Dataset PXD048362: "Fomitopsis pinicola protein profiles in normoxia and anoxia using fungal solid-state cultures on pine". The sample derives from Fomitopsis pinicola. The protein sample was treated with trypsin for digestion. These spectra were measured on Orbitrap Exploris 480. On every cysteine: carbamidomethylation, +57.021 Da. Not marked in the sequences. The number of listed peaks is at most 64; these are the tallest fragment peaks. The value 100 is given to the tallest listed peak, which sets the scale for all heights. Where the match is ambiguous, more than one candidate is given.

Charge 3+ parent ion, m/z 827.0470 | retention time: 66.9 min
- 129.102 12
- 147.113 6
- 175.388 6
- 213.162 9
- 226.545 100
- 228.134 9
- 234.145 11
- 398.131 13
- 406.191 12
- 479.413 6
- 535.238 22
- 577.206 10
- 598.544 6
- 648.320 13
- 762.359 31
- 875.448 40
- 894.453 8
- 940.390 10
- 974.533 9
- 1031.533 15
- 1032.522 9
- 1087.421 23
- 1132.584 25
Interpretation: EGNDLYHEM[+15.9949]IETGVINLEGDSK
P(correct): 90%
Error: -1.2 ppm; Explained intensity: 62%; Cleavages seen: 9 of 21; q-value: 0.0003; Protein match: ATP synthase subunit beta (FOMPIDRAFT_159522, S8FSB8); Order not fixed by the main ion series: E1-E11, G13-V14, G19-D20
Fragment ions:
- 129.102 12 "y1-18"
- 147.113 6 "y1"
- 175.388 6 "?"
- 213.162 9 "?"
- 226.545 100 "?"
- 228.134 9 "internal-IN"
- 234.145 11 "y2"
- 398.131 13 "b4-18"
- 406.191 12 "y4"
- 479.413 6 "?"
- 535.238 22 "y5"
- 577.206 10 "internal-YHEM[+15.9949]"
- 598.544 6 "?"
- 648.320 13 "y6"
- 762.359 31 "y7"
- 875.448 40 "y8"
- 894.453 8 "?"
- 940.390 10 "b8-18"
- 974.533 9 "?"
- 1031.533 15 "y10"
- 1032.522 9 "?"
- 1087.421 23 "b9-18"
- 1132.584 25 "y11"